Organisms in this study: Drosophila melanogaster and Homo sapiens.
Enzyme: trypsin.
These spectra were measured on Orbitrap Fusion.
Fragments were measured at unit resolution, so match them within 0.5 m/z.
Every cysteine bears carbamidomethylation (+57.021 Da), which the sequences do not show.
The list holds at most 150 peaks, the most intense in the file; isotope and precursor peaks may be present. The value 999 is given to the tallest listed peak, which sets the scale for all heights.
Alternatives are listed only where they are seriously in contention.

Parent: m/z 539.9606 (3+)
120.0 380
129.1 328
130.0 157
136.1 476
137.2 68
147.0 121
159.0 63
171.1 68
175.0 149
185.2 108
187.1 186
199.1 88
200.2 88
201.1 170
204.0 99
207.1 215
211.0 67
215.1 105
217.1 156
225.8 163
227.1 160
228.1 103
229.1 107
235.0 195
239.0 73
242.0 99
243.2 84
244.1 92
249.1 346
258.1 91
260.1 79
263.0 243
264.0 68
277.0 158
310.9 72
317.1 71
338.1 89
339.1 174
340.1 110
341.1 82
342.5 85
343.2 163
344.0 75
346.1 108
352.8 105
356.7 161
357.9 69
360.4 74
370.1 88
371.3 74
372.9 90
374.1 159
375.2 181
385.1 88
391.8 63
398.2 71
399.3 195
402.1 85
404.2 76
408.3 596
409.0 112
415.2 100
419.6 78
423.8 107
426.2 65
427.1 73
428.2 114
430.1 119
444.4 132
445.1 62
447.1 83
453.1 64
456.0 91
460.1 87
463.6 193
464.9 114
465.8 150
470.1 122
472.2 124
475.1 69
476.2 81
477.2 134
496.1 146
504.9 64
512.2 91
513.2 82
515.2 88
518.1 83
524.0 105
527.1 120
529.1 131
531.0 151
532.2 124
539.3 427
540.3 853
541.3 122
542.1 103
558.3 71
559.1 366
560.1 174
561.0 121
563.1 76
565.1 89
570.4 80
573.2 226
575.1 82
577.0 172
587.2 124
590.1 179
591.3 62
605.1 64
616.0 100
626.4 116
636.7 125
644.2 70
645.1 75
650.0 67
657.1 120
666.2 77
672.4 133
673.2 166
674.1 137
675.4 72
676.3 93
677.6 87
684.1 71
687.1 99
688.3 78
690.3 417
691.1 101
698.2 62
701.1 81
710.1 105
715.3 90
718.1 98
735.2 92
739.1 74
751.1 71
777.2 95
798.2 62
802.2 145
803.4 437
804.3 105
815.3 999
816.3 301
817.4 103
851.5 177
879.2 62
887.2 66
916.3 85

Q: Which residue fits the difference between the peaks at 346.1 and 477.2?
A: Observed difference: 131.1. Matching residue: methionine (M). Residue mass: 131.0.

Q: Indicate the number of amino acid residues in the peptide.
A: It has 14 residues.

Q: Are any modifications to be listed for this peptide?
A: Modifications to report: none.

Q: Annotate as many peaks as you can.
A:
  147.0 y1
  346.1 y3
  477.2 y4
  239.0 y4^2
  590.1 y5
  815.3 y7
  408.3 y7^2
  464.9 y8^2
  235.0 b2
  690.3 b6
  803.4 b7
  402.1 b7^2
  672.4 b12^2
  129.1 y1-H2O
  258.1 y2-NH3
  460.1 y4-NH3
  573.2 y5-NH3
  445.1 b4-H2O
  559.1 b5-H2O
  673.2 b6-NH3
  120.0 Imm-F
  591.3 y5 13C
  691.1 b6 13C
  804.3 b7 13C
  816.3 y7 13C

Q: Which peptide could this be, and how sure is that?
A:
1. SFVENLLPQLMAQK, probability 99%